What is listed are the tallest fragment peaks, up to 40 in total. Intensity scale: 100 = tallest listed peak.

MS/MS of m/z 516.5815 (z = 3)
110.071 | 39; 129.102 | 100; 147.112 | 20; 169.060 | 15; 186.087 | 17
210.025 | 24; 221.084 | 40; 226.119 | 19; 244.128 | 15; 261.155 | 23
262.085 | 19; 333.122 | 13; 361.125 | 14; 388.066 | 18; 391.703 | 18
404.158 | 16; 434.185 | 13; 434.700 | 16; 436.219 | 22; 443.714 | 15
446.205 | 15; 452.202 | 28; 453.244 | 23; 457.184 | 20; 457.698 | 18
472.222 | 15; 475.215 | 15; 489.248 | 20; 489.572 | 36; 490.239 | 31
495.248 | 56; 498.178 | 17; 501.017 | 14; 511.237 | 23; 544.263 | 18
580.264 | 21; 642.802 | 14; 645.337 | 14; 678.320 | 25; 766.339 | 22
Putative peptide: KANM(ox)LAHM(ox)ETQNK
Estimated probability: 99%
Monoisotopic mass: 1546.7232 Da
Mass error: -0.3 ppm
Share of listed intensity explained: 44%
Cleavages seen: 6 of 12
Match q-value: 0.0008
Protein match: Periplasmic chaperone Spy (spy, Q8XDZ4)
Position in protein: 113-125
Species: Escherichia coli
Peak identities: {"129.102": "y1-18", "495.248": "precursor-64^3+", "110.071": "H immonium", "452.202": "y7^2+", "261.155": "y2", "766.339": "y6", "580.264": "b10^2+", "147.112": "y1", "391.703": "b7^2+", "544.263": "y9^2+", "244.128": "y2-17", "446.205": "internal ANM(ox)L", "645.337": "b6", "333.122": "internal ANM(ox)"}

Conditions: Species of origin: Escherichia coli. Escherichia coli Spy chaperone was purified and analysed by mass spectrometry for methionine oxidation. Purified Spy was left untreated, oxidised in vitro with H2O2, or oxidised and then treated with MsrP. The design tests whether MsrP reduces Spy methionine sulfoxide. Proteolysis was carried out with trypsin. The instrument used was Orbitrap Astral.